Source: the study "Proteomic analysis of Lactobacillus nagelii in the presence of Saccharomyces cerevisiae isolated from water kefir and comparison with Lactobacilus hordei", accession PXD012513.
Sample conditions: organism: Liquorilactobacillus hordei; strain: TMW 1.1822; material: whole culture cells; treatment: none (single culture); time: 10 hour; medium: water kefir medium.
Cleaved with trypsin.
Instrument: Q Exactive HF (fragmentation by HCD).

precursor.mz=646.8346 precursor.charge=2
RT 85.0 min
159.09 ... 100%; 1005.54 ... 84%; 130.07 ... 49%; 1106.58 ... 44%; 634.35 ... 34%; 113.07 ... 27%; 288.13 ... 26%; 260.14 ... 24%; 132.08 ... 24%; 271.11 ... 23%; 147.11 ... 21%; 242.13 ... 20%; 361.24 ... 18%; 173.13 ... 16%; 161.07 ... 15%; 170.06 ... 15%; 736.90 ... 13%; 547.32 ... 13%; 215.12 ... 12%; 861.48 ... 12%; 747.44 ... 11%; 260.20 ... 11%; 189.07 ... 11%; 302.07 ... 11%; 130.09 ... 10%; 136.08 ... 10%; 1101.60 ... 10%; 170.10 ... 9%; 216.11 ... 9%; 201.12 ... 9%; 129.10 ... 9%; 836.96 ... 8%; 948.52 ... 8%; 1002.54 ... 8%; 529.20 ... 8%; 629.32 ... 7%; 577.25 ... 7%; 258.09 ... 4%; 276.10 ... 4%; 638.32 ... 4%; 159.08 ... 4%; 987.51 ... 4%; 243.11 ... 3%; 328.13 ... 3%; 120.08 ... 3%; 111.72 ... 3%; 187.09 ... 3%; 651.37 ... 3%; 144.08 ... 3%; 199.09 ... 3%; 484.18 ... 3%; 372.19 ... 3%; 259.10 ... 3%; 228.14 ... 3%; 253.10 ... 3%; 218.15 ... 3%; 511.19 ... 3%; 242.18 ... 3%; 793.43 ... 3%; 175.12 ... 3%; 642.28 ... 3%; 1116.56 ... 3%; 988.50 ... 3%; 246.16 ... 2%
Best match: WTGSNLSWTLK
Confidence: very high
Other candidates: -
Precursor mass error: -1.1 ppm | Intensity explained: 58% | Measured neutral mass: 1291.655 Da | Residues whose order the peaks leave open: none
Fragment ions: 129.10: y1-H2O | 130.09: y1-NH3 | 147.11: y1 | 159.08: internal TG | 159.09: imm W | 173.13: internal LS-CO | 201.12: internal LS | 228.14: internal NL | 242.18: y2-H2O | 259.10: internal GSN | 260.14: a2 | 260.20: y2 | 288.13: b2 | 361.24: y3 | 372.19: internal GSNL | 529.20: b5-NH3 | 547.32: y4 | 634.35: y5 | 638.32: precursor-NH3^2 | 642.28: b6-NH3 | 747.44: y6 | 861.48: y7 | 948.52: y8 | 987.51: y9-H2O | 988.50: y9-NH3 | 1005.54: y9 | 1106.58: y10